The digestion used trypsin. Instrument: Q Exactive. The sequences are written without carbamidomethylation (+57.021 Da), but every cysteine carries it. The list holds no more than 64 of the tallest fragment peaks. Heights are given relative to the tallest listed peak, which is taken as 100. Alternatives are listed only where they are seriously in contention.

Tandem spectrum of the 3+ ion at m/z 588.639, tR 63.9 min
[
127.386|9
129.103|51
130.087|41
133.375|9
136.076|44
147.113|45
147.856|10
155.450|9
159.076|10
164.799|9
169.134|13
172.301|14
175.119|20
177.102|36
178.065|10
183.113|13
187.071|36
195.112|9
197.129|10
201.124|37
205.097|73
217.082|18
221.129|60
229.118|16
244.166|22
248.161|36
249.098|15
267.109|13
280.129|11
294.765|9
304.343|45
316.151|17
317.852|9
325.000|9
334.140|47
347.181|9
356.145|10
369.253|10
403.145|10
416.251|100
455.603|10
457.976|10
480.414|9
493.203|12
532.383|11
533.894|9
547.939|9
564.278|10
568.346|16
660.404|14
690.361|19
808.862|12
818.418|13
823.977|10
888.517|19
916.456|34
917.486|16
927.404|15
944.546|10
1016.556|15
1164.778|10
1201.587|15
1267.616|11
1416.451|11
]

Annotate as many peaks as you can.
147.113 [y1 +K], 248.161 [y2 +T], 416.251 [y4 +PA], 818.418 [y7 +MRD], 917.486 [y8 +V], 1016.556 [y9 +V], 205.097 [b2 +FG], 334.140 [b3 +E], 129.103 [y1-H2O], 130.087 [y1-NH3], 177.102 [a2], 316.151 [internal VTD]

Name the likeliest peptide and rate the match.
FGEVTDVVVMRDPATK
Reliability: firm, 99%

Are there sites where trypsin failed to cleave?
Cleavage was missed after R11, for a total of 1.

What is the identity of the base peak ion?
Peak m/z 416.251 -> y4: the last 4 residues (PATK), charge 1+.